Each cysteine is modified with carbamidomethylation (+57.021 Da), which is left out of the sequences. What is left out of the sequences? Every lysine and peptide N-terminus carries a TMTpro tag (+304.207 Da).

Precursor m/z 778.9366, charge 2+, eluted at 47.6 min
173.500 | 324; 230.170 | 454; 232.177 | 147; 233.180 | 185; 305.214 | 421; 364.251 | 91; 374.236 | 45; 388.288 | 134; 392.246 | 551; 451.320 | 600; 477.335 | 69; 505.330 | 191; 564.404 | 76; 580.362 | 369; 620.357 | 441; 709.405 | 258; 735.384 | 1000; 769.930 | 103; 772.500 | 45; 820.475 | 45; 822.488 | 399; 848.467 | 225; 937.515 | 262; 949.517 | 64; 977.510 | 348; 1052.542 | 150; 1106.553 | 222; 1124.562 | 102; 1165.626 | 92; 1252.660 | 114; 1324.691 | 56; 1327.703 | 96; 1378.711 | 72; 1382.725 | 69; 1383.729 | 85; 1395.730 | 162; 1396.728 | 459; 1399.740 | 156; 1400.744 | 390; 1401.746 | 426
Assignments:
ion	m/z
y1 +K	451.320
y2 +E	580.362
y3 +E	709.405
y4 +L	822.488
y5 +D	937.515
y6 +D	1052.542
y7 +I	1165.626
b1 +S	392.246
b2 +I	505.330
b3 +D	620.357
b4 +D	735.384
b5 +L	848.467
b6 +E	977.510
b7 +E	1106.553
a1	364.251
a2	477.335
a5	820.475
a6	949.517
parent-H2O++	769.930
tag ion	305.214
Proposed sequence: SIDDLEEK - 0.99
Molecular formula: C55[13C]14H115N11[15N]4O24
Intensity explained: 62%
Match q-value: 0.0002
Order taken from the database: none

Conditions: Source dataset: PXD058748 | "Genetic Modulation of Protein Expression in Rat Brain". The sample analysed here came from Rattus norvegicus. Sample details: material: whole brain. Proteins were subjected to digestion with trypsin. Instrument: Orbitrap Fusion, HCD.